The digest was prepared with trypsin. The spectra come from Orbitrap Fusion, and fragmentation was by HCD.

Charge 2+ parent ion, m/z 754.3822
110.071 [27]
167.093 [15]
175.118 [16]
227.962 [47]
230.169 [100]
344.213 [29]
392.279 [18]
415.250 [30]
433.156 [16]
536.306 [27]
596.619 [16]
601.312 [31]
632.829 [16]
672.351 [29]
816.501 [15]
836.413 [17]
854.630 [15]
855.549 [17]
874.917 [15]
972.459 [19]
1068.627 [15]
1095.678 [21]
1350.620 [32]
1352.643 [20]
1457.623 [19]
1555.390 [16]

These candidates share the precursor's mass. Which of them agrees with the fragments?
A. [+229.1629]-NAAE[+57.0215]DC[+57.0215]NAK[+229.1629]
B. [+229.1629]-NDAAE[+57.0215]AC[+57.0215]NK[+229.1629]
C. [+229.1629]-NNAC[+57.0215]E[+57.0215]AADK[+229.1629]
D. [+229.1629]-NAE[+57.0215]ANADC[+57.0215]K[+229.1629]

D = [+229.1629]-NAE[+57.0215]ANADC[+57.0215]K[+229.1629]. Number of matched b and y ions: 4 for A, 2 for B, 1 for C and 7 for D.

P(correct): 90%
Marked peaks:
y2: 536.306
y5: 836.413
b1: 344.213
b2: 415.250
b3: 601.312
b4: 672.351
b7: 972.459
cleaved tag: 230.169